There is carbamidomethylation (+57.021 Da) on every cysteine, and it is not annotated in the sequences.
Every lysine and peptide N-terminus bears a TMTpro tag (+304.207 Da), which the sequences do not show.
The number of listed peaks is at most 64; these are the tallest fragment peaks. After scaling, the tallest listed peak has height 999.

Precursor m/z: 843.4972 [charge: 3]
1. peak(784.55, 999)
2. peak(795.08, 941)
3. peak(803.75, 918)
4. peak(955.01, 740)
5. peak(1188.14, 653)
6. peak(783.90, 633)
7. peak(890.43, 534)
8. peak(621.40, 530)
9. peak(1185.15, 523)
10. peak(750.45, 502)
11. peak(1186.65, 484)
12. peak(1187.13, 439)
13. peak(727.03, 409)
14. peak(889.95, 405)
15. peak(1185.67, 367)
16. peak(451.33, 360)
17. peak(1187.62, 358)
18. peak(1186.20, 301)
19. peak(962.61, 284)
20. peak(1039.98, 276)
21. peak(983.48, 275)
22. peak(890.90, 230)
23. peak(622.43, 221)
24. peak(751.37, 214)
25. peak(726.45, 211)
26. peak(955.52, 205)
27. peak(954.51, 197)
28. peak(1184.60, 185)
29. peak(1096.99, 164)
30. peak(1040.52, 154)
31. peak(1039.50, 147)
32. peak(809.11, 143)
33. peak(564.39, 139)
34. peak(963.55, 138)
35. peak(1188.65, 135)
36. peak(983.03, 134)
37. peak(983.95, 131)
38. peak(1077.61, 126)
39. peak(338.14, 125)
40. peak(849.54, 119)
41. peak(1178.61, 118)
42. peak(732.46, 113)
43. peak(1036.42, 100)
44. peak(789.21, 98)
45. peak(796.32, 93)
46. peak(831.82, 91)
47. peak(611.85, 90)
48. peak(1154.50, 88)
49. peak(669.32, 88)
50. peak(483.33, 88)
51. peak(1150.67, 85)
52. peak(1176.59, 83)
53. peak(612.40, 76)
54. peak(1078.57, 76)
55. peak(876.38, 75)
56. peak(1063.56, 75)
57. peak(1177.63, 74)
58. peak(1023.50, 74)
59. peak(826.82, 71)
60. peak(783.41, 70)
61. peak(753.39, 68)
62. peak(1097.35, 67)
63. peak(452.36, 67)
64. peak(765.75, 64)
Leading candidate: VKESGLNDDLVEGLK
Confidence: very strong
Alternatives: -
Elemental formula: C93[13C]21H193N21[15N]6O35; Calculated monoisotopic mass: 2527.4679 Da; Explained intensity: 37%; Cleavages seen: 11 of 14; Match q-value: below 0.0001; Organism: Streptomyces formicae
Fragment matches:
b12 2+: 955.01
b9 2+: 783.90
b11 2+: 890.43
y3: 621.40
y4: 750.45
y1: 451.33
y6: 962.61
b14 2+: 1039.98
b13 2+: 983.48
y3 isotope: 622.43
y4 isotope: 751.37
b8 2+: 726.45
y2: 564.39
y6 isotope: 963.55
y7: 1077.61
y5: 849.54
y4-H2O: 732.46
b6 2+: 611.85
b7 2+: 669.32
b3 2+: 483.33
y7 isotope: 1078.57
y14 2+: 1063.56
y1 isotope: 452.36

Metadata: The sample was prepared from Streptomyces formicae. The sample: material: whole-cell biomass; medium: SFM agar; time: 5 days growth. The peptides come from proteins digested with trypsin. Measured on Orbitrap Eclipse (CID). Expect fragment mass errors of up to 0.5 m/z.